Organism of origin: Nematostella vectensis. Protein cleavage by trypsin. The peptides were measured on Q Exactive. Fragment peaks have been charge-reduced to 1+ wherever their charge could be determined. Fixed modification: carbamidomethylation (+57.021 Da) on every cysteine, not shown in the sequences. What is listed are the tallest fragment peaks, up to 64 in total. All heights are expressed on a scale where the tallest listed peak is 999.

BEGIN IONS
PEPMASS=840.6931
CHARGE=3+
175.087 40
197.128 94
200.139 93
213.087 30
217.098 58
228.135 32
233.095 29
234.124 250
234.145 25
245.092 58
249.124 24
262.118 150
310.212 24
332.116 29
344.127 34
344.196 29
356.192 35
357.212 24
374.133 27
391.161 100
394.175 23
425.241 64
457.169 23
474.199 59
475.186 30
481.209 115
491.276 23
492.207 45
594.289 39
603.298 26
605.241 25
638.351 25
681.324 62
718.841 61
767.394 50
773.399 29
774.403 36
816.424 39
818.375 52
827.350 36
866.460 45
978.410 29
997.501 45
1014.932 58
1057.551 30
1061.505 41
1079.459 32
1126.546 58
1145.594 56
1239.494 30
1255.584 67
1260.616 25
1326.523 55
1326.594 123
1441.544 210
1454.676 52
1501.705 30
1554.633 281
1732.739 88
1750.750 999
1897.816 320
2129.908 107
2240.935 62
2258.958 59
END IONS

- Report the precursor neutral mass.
  Computed: 2519.057 Da. Method: (m/z − 1.00728) × 3.

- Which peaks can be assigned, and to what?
  197.128 internal PV, 233.095 internal TM, 234.124 a2, 234.145 y2, 245.092 b2-NH3, 262.118 b2, 310.212 internal PVI, 344.196 internal FPV, 374.133 b3-NH3, 391.161 b3, 394.175 y3, 425.241 internal PVID, 474.199 b4-H2O, 475.186 b4-NH3, 481.209 y4, 492.207 b4, 594.289 y5, 605.241 b5-H2O, 681.324 y6, 818.375 y7, 827.350 y14²⁺, 978.410 y8, 1014.932 y17²⁺, 1061.505 b9-H2O, 1079.459 y9, 1239.494 y10, 1326.523 y11, 1441.544 y12, 1554.633 y13, 1732.739 y15-H2O, 1750.750 y15, 1897.816 y16, 2129.908 y18, 2240.935 y19-H2O, 2258.958 y19

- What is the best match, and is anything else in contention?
  NFETMFPVIDSCTCHSISCSK, firm, 99%

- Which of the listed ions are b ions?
  b2, b3 and b4.

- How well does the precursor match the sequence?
  Calculated m/z 840.6936 implies an error of -0.6 ppm.

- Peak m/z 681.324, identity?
  m/z 681.324, ion y6, the last 6 residues (SISCSK), charge 1+.

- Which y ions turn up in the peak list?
  y2, y3, y4, y5, y6, y7, y8, y9, y10, y11, y12, y13, y14, y15, y16, y17, y18 and y19.